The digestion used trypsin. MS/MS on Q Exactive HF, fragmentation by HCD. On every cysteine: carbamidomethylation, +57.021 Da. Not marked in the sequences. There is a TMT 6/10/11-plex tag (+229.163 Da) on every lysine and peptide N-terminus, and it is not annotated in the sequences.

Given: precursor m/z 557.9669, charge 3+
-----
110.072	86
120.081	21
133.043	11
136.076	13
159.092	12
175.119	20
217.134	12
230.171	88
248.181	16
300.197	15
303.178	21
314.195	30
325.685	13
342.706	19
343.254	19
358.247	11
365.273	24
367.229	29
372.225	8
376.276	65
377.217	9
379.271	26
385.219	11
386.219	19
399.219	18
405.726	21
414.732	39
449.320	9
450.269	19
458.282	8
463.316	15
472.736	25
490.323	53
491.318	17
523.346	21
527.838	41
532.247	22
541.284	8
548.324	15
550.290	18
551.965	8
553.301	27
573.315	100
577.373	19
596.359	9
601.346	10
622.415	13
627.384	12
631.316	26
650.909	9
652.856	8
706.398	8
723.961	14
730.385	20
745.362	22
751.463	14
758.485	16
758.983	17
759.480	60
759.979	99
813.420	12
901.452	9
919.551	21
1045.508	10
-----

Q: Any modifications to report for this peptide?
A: No, nothing to report.

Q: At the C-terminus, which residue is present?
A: Arginine [R].

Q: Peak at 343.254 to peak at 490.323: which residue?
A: The gap amounts to 147.069; the matching residue is phenylalanine (F) at residue mass 147.068.

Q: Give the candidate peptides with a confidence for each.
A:
* IFHGSGVGDPFGPR: near certain, 99%

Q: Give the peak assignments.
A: 110.072 = imm H | 120.081 = imm F | 175.119 = y_1 | 230.171 = intact tag | 314.195 = b_3(2+) | 342.706 = b_4(2+) | 343.254 = b_1 | 377.217 = b_5-18(2+) | 386.219 = b_5(2+) | 405.726 = b_6-18(2+) | 414.732 = b_6(2+) | 490.323 = b_2 | 541.284 = b_9-18(2+) | 550.290 = b_9(2+) | 551.965 = p-18(3+) | 573.315 = y_5 | 627.384 = b_3 | 745.362 = y_7 | 901.452 = y_9 | 1045.508 = y_11

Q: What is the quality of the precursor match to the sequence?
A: m/z (calc) = 557.9650; error = +3.4 ppm.